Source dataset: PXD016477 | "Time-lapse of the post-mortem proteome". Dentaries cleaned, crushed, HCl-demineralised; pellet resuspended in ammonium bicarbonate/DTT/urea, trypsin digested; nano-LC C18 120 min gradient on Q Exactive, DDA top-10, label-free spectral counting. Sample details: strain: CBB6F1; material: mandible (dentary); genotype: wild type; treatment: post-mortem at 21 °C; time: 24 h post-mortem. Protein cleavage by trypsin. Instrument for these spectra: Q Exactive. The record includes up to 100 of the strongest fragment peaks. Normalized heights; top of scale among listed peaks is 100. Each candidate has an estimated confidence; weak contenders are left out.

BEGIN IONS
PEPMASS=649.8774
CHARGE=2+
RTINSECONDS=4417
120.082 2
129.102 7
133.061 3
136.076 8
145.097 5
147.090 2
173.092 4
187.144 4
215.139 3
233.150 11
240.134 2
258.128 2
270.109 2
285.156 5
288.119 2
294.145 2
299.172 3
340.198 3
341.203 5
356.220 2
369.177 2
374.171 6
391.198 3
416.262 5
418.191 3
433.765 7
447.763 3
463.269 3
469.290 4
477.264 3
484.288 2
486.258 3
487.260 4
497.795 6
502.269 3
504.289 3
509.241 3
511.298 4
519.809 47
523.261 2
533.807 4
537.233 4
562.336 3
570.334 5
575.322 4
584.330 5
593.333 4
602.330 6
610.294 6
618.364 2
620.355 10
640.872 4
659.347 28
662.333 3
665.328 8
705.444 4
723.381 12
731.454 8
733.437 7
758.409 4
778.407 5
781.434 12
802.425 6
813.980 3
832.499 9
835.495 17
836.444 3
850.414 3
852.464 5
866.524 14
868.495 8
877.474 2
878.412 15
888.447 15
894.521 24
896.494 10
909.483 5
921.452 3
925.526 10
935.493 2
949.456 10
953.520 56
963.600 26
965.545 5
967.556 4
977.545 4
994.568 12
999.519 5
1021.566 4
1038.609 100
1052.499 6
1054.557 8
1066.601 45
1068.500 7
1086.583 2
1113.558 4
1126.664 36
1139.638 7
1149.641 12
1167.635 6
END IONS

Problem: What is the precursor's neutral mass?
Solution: Taking the proton mass 1.00728 off the m/z and then multiplying by 2 gives 1297.740 Da.

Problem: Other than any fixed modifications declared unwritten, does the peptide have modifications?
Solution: Nope.

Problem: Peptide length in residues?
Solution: 11 amino acid residues.

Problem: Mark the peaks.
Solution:
| m/z | ion |
|---|---|
| 233.150 | y2 |
| 963.600 | y8 |
| 1126.664 | y9 |
| 173.092 | b2 |
| 620.355 | b5 |
| 733.437 | b6 |
| 896.494 | b7 |
| 953.520 | b8 |
| 477.264 | b8²⁺ |
| 1066.601 | b9 |
| 533.807 | b9²⁺ |
| 584.330 | b10²⁺ |
| 215.139 | y2-H2O |
| 1149.641 | b10-H2O |
| 575.322 | b10-H2O²⁺ |
| 145.097 | a2 |
| 705.444 | a6 |
| 925.526 | a8 |
| 1038.609 | a9 |
| 640.872 | p-H2O²⁺ |
| 136.076 | immonium Y |

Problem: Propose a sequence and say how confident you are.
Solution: TAYKRIYGITI
Est. probability: 0.99

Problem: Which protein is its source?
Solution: Osteocalcin (Bglap, P86546), residues 85 to 95; it is shared, with other genes numbering 1.

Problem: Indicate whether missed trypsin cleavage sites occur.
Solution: 2 in total, after K4 and R5.